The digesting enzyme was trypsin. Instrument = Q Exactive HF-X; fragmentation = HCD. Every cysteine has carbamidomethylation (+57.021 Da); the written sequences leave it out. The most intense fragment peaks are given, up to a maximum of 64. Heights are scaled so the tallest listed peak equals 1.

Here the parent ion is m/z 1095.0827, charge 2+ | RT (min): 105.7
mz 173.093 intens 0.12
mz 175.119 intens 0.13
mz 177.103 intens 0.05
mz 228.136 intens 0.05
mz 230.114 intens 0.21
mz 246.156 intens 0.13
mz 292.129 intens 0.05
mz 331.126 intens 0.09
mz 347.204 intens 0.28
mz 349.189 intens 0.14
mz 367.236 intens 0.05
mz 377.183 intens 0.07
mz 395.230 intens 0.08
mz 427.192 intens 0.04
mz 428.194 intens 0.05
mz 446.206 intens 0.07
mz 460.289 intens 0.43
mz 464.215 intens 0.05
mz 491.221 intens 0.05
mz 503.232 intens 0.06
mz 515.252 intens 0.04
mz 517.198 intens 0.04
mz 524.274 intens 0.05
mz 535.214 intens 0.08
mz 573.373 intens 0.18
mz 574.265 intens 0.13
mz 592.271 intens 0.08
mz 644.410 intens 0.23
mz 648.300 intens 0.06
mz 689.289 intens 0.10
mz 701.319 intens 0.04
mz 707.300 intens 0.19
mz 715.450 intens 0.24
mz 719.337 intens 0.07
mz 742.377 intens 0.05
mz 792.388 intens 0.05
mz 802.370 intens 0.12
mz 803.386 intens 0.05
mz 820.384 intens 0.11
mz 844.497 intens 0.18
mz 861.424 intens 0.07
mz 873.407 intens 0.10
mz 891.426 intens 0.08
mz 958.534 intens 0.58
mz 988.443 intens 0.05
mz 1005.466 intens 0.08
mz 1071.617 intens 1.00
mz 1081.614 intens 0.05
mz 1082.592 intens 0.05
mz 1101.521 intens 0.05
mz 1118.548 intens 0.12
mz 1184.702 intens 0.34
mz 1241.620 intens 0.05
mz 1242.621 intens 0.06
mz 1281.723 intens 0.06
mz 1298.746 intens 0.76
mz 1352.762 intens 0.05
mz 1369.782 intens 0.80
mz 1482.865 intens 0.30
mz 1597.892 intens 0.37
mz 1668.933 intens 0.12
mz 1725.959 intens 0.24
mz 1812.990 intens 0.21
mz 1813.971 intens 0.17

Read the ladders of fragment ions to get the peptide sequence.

Precursor neutral mass is 2188.151 Da (m/z 1095.0827, charge state 2+).

The y ladder begins at 19.018 (water plus a proton) and is read from the C-terminus:
y1 175.119: +156.101 = R
y2 246.156: +71.037 = A
y3 347.204: +101.048 = T
y4 460.289: +113.085 = L/I
y5 573.373: +113.084 = L/I
y6 644.410: +71.037 = A
y7 715.450: +71.040 = A
y8 844.497: +129.047 = E
y9 958.534: +114.037 = N
y10 1071.617: +113.083 = L/I
y11 1184.702: +113.085 = L/I
y12 1298.746: +114.044 = N
y13 1369.782: +71.036 = A
y14 1482.865: +113.083 = L/I
y15 1597.892: +115.027 = D
y16 1668.933: +71.041 = A
y17 1725.959: +57.026 = G
y18 1812.990: +87.031 = S
Gap from the last y ion to MH+: 376.17 = residues not identified by this step

From the N-terminus, the b series, with one proton (1.007) as its origin:
b2 173.093: +172.086 = possibly A + T (order not shown)
b3 230.114: +57.021 = G
b4 377.183: +147.069 = F
b5 464.215: +87.032 = S
b ion 592.271: +128.056 = possibly Q, or A + G (order not shown)
b ion 707.300: +115.029 = D
b ion 820.384: +113.084 = L/I
b ion 891.426: +71.042 = A
b ion 1005.466: +114.040 = N
b ion 1118.548: +113.082 = L/I

Combined: <172.086>GFSGADLANLLNEAALLTAR. These steps give only the mass of each gap. I and L are not distinguished.

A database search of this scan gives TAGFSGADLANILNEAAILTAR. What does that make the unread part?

172.086: TA, 172.085 by calculation
The whole peptide comes to 2188.149 Da, against 2188.151 measured.

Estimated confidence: secure, 99%
Explained peaks: y10 (1071.617), y13 (1369.782), y12 (1298.746), y9 (958.534), y4 (460.289), y15 (1597.892), y11 (1184.702), y14 (1482.865), y3 (347.204), y7 (715.450), y17 (1725.959), y6 (644.410), b3 (230.114), y18 (1812.990), b8 (707.300), y5 (573.373), y8 (844.497), a4 (349.189), b7-H2O (574.265), y1 (175.119), y2 (246.156), b9-H2O (802.370), y16 (1668.933), b12 (1118.548), b2 (173.093), b9 (820.384), b8-H2O (689.289), b10-H2O (873.407), int SGAD (331.126), b10 (891.426), b7 (592.271), b11 (1005.466), b4 (377.183), b5-H2O (446.206), y12-NH3 (1281.723), int GFS (292.129), y13-NH3 (1352.762), b5 (464.215), b12-NH3 (1101.521), b11-NH3 (988.443), a9 (792.388), int NI (228.136)